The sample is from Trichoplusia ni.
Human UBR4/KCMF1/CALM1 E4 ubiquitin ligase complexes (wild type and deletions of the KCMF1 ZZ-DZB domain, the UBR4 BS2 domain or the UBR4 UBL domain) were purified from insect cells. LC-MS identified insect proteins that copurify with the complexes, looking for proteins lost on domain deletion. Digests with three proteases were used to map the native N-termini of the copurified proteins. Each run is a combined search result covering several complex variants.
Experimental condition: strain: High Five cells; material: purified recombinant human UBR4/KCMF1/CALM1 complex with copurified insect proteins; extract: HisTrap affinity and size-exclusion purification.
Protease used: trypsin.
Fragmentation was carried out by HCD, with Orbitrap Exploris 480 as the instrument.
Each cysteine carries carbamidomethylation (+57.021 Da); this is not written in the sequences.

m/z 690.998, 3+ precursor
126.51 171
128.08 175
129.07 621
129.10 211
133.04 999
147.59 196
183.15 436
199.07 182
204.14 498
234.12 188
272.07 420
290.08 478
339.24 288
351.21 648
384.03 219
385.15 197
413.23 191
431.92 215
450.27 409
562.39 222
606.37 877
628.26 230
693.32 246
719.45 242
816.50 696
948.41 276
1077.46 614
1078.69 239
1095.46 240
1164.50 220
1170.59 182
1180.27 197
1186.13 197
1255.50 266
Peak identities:
204.14 y2
351.21 y3
450.27 y4
606.37 y6
719.45 y7
816.50 y8
290.08 b2
1095.46 b8
1255.50 b9
628.26 b9 2+
129.10 y1-H2O
272.07 b2-H2O
385.15 b3-H2O
948.41 b7-H2O
1077.46 b8-H2O
133.04 immonium C(cam)
Best hit: ECIFREMECPLGVVFGK
Match confidence: confident, 99%
Modified residues: only the fixed ones
Calculated mass: 2069.9737 Da
Matched intensity: 62%
Bonds covered: 8 of 16
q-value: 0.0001
Protein match: RING-type E3 ubiquitin transferase (LOC113492044, A0A7E5VA21)
Stretches of unproven order: E1-C2, I3-E8, G12-V13, G16-K17